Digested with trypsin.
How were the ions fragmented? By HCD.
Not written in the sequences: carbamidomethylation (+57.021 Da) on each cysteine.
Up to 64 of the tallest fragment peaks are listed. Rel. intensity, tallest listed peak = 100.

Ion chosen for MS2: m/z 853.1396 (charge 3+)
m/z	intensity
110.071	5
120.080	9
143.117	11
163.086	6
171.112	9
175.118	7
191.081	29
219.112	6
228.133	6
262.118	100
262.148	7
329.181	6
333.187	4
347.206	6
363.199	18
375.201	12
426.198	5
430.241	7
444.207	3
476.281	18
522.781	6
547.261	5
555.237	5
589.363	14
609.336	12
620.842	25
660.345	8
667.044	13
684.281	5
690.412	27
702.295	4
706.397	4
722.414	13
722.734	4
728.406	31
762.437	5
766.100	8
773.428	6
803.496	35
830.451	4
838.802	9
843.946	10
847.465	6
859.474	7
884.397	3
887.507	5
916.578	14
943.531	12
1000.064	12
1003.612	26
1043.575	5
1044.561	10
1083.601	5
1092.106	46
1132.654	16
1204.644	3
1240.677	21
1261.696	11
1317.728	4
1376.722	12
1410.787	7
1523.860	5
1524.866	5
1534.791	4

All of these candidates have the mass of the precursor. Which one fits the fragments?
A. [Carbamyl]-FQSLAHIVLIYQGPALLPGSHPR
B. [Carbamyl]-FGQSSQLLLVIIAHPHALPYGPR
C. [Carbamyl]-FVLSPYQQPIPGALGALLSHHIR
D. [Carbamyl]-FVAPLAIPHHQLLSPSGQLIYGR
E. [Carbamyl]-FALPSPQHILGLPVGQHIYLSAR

(E)

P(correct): 99%
Annotation: b2 = 262.118; y20(2+) = 1092.106; y20(3+) = 728.406; b1 = 191.081; y11(2+) = 620.842; y11 = 1240.677; y6 = 722.414; b3 = 375.201; y18(2+) = 1000.064; y5 = 609.336; internal LG-CO = 143.117; y9 = 1044.561; internal LG = 171.112; imm F = 120.080; y21(3+) = 766.100; internal PSPQHI = 660.345; y13 = 1410.787; y1 = 175.118; y7 = 859.474; y7(2+) = 430.241; a3 = 347.206; a1 = 163.086; y9(2+) = 522.781; prec-NH3(3+) = 847.465; imm H = 110.071; internal PSPQH = 547.261; y14(2+) = 762.437; y20-NH3(2+) = 1083.601; y14 isotope = 1524.866; y19(2+) = 1043.575; y16(2+) = 887.507; y14 = 1523.860; y3 = 333.187; b12 = 1317.728; b11 = 1204.644